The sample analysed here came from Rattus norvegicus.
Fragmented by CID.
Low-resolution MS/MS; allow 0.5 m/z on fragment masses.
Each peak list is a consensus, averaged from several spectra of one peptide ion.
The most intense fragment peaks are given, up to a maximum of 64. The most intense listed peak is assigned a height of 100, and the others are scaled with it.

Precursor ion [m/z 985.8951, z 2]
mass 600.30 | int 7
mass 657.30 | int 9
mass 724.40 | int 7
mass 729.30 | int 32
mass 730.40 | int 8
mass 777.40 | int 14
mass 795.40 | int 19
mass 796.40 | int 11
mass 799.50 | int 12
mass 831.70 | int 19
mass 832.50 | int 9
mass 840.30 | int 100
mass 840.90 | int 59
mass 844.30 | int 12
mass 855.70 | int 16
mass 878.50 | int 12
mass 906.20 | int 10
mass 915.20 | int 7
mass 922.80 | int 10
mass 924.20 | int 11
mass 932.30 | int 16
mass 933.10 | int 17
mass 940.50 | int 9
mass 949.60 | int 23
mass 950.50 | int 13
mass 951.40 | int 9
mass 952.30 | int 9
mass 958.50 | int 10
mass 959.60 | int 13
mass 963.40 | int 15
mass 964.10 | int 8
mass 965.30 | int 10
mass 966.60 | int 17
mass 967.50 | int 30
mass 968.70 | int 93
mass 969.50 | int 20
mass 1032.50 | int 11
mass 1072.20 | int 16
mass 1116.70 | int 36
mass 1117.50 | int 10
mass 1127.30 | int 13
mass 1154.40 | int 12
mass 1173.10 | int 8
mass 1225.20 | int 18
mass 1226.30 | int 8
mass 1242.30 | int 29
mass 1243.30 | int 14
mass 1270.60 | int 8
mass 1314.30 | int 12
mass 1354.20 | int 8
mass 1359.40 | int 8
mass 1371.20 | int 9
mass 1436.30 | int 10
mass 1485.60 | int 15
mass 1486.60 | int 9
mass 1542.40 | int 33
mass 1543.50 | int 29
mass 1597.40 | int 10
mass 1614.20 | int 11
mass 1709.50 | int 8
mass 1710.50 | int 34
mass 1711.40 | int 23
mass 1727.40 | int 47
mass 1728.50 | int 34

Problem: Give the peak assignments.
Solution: y5 = 600.30, y6 +E = 729.30, y7 +D = 844.30, y9 +YF = 1154.40, y10 +C(cam) = 1314.30, y12 +GN = 1485.60, y13 +G = 1542.40, y14(2+) +H = 840.30, b6 = 657.30, b9 +C(cam)YF = 1127.30, b10 +D = 1242.30, b11 +E = 1371.20, b14 +NEL = 1727.40, b10-NH3 = 1225.20, b11-NH3 = 1354.20, b13-NH3 = 1597.40, b14-H2O = 1709.50, b14-NH3 = 1710.50, y6 M+1 = 730.40, b10-NH3 M+1 = 1226.30, b10 M+1 = 1243.30, y12 M+1 = 1486.60, y13 M+1 = 1543.50, b14-NH3 M+1 = 1711.40, b14 M+1 = 1728.50

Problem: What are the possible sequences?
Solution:
  C(cam)MHGGNC(cam)YFDENELPK (confident, 99%)

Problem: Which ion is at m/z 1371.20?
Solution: m/z 1371.20 is assigned as b11, that is, the first 11 residues (CMHGGNCYFDE), charge 1+.

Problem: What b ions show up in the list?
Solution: b6, b9, b10, b11 and b14.